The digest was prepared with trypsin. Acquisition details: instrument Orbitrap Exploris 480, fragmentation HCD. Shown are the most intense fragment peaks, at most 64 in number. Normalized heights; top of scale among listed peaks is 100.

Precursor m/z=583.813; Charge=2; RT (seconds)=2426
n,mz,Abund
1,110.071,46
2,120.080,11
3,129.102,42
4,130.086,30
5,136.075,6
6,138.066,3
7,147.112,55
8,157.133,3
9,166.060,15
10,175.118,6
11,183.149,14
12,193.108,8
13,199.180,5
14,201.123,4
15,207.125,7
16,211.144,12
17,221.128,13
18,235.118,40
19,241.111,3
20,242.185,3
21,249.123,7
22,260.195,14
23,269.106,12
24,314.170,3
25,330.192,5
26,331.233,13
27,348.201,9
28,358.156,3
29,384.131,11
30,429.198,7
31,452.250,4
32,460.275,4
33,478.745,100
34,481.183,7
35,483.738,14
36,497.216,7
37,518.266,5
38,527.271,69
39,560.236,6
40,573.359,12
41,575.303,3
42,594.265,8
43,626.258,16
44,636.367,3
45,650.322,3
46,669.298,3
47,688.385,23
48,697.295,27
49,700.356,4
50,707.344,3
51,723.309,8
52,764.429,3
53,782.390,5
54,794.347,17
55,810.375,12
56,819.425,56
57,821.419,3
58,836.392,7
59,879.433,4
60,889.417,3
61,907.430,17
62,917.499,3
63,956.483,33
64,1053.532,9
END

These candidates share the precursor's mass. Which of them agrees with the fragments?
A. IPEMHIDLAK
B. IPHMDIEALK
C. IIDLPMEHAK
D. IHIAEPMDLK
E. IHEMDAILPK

IPHMDIEALK, listed as B. The counts of b and y ions that match are 8 for A, 16 for B, 3 for C, 5 for D and 6 for E.

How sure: confident
Peak identities:
- 110.071: imm. H
- 129.102: y1-H2O
- 130.086: y1-NH3
- 147.112: y1
- 183.149: a2
- 207.125: internal PH-CO
- 211.144: b2
- 235.118: internal PH
- 241.111: internal HM-CO
- 242.185: y2-H2O
- 260.195: y2
- 269.106: internal HM
- 314.170: internal IEA
- 330.192: b3-H2O
- 331.233: y3
- 348.201: b3
- 384.131: internal HMD
- 429.198: internal DIEA
- 460.275: y4
- 478.745: y8(2+)
- 481.183: internal PHMD
- 497.216: internal HMDI
- 518.266: y9-H2O(2+)
- 527.271: y9(2+)
- 573.359: y5
- 575.303: precursor-NH3(2+)
- 594.265: b5
- 688.385: y6
- 723.309: internal PHMDIE
- 819.425: y7
- 836.392: b7
- 879.433: a8
- 889.417: b8-H2O
- 907.430: b8
- 956.483: y8
- 1053.532: y9